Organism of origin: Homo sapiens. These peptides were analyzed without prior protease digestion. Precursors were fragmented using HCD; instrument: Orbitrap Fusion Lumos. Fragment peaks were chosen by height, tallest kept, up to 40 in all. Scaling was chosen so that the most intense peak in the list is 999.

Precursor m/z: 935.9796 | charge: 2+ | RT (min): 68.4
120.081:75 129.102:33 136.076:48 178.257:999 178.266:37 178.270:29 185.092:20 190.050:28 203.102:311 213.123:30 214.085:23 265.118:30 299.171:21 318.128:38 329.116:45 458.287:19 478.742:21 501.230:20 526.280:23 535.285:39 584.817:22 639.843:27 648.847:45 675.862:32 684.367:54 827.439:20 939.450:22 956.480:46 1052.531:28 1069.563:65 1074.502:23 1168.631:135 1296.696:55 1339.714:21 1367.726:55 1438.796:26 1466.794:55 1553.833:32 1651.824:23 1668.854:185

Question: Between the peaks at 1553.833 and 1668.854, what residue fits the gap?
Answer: The difference is 115.021, which corresponds to aspartate (D), residue mass 115.027.

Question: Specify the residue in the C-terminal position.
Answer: Residue: serine (S).

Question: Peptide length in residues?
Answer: Residues: 17.

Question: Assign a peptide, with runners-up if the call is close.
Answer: QNVERLSELVQAVSDPS (secure)

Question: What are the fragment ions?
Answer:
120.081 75 ?
129.102 33 ?
136.076 48 ?
178.257 999 ?
178.266 37 ?
178.270 29 ?
185.092 20 y2-H2O
190.050 28 ?
203.102 311 y2
213.123 30 ?
214.085 23 ?
265.118 30 ?
299.171 21 internal VQA
318.128 38 y3
329.116 45 ?
458.287 19 ?
478.742 21 b8²⁺
501.230 20 ?
526.280 23 b9-H2O²⁺
535.285 39 b9²⁺
584.817 22 b10²⁺
639.843 27 b11-H2O²⁺
648.847 45 b11²⁺
675.862 32 ?
684.367 54 b12²⁺
827.439 20 b7
939.450 22 b8-NH3
956.480 46 b8
1052.531 28 b9-NH3
1069.563 65 b9
1074.502 23 ?
1168.631 135 b10
1296.696 55 b11
1339.714 21 ?
1367.726 55 b12
1438.796 26 a13
1466.794 55 b13
1553.833 32 b14
1651.824 23 b15-NH3
1668.854 185 b15

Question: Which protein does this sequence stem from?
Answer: Tripeptidyl-peptidase 1 (TPP1, O14773), residues 56 to 72.

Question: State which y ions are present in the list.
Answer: y2 and y3.

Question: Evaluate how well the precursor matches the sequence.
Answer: Calculated m/z: 935.9789; error: +0.8 ppm.